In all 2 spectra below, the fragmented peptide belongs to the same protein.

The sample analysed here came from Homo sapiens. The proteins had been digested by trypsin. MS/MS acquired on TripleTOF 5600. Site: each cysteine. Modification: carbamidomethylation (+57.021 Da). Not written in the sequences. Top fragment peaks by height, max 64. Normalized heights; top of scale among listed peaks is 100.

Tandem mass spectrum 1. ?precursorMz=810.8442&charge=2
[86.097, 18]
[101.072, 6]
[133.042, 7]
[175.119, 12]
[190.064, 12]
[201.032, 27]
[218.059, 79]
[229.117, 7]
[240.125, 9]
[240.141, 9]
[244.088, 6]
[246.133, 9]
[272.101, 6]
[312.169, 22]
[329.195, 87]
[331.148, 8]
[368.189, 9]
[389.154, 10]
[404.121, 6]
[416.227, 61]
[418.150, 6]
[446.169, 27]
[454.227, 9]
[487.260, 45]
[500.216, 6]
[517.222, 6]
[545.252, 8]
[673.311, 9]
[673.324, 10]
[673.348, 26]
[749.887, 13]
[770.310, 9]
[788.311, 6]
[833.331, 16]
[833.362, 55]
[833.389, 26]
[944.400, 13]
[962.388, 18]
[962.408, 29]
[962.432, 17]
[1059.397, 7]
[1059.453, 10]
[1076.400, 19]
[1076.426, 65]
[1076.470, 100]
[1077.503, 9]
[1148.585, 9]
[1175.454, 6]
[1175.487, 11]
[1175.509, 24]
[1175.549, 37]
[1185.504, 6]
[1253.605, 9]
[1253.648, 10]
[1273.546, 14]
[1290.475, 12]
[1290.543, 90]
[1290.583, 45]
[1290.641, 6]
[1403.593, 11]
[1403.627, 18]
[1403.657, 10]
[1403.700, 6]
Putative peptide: GCIDVNECWASPGR, probability 99%
Peak assignments: 86.097 immonium L/I, 133.042 immonium C(cam), 175.119 y1, 190.064 a2, 218.059 b2, 229.117 internal ID, 312.169 y3-NH3, 329.195 y3, 331.148 b3, 404.121 internal NEC, 416.227 y4, 418.150 internal CWA, 446.169 b4, 487.260 y5, 673.348 y6, 770.310 b7-H2O, 788.311 b7, 833.362 y7, 944.400 y8-H2O, 962.408 y8, 1076.470 y9, 1175.509 y10, 1273.546 y11-NH3, 1290.543 y11, 1403.627 y12

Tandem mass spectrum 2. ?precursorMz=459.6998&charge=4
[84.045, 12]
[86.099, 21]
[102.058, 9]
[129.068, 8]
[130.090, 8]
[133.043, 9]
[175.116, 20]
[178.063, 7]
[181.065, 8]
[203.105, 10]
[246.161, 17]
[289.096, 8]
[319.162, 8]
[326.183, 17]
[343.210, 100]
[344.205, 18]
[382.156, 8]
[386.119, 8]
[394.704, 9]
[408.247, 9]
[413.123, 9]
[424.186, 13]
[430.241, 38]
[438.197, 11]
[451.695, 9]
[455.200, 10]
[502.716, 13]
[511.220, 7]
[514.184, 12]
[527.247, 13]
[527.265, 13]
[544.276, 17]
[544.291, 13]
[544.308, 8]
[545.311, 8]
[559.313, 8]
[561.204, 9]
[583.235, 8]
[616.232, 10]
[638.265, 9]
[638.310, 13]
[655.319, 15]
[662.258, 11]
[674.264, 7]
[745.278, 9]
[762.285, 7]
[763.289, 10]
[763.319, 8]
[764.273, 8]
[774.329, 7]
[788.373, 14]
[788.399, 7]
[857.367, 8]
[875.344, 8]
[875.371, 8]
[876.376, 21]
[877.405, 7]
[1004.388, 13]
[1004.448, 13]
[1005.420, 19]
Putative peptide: TTCHDFLECQNSPAR, probability 99%
Peak assignments: 84.045 immonium E-H2O, 86.099 immonium L/I, 133.043 immonium C(cam), 175.116 y1, 203.105 b2, 246.161 y2, 289.096 internal CQ, 326.183 y3-NH3, 343.210 y3, 413.123 internal CHD, 430.241 y4, 438.197 b7++, 455.200 precursor-H2O++++, 502.716 b8++, 527.265 y5-NH3, 544.291 y5, 655.319 y6-NH3, 762.285 b6, 857.367 b7-H2O, 875.371 b7

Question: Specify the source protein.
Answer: Fibulin-2 (FBLN2, P98095).

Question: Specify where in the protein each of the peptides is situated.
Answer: GCIDVNECWASPGR (898-911), TTCHDFLECQNSPAR (1071-1085).

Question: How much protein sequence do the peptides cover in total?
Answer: Covered: 29 of 1184 residues = 2%.